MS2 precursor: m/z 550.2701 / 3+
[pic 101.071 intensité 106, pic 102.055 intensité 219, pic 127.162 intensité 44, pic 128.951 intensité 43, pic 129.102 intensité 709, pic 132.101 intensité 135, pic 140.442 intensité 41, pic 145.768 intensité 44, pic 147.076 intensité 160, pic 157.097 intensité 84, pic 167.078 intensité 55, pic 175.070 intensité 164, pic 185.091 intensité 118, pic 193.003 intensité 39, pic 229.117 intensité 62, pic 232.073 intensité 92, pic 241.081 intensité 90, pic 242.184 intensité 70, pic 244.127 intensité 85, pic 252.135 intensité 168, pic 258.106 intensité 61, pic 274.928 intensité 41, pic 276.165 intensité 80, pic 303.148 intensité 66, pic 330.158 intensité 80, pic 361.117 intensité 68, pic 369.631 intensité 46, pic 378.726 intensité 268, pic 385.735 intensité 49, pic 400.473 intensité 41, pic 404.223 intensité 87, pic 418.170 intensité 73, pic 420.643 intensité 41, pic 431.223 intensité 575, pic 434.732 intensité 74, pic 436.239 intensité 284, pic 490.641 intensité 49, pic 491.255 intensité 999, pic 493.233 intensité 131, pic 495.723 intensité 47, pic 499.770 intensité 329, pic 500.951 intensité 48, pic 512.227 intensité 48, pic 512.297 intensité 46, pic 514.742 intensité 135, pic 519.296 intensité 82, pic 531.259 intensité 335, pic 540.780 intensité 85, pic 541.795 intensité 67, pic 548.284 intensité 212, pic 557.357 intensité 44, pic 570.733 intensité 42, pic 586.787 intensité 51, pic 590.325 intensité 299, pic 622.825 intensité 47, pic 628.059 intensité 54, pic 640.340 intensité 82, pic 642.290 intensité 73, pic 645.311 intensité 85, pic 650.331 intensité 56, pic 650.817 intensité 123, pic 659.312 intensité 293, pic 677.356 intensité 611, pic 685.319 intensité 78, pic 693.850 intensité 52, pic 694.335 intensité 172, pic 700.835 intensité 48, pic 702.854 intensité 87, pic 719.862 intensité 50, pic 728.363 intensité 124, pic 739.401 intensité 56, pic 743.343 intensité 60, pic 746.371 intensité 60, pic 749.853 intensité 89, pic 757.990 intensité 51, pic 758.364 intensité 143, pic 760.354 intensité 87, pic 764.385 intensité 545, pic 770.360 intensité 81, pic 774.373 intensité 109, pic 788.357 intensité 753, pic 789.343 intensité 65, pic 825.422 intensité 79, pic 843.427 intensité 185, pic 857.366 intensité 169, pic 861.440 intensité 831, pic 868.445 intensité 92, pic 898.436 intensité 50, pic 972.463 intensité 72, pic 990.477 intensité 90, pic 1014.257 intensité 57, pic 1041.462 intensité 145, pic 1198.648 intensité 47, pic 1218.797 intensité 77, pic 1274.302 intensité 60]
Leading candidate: KEC[+57.0215]IQEPSSVSQTR (prob. 99%)
Molecular formula: C66H113N21O26S | Explained intensity: 52% | Cleavages seen: 10 of 13 | Protein: Utrophin (UTRN, P46939) | Location: 2183-2196 | Species: Homo sapiens
Fragment ions: 491.255 = y4, 861.440 = y8, 788.357 = b6, 677.356 = y6, 431.223 = y8^2, 764.385 = y7, 531.259 = b4, 590.325 = y5, 659.312 = b5, 102.055 = imm. E, 843.427 = y8-18, 175.070 = internal SS, 147.076 = internal SS-28, 1041.462 = b9-18, 185.091 = internal PS, 101.071 = imm. Q, 990.477 = y9, 404.223 = y3, 157.097 = internal PS-28, 770.360 = b6-18, 276.165 = y2, 330.158 = b5^2, 642.290 = b5-17, 418.170 = b3, 258.106 = internal QE, 746.371 = y7-18

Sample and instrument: Derived from Homo sapiens. Fragment ions were generated by HCD.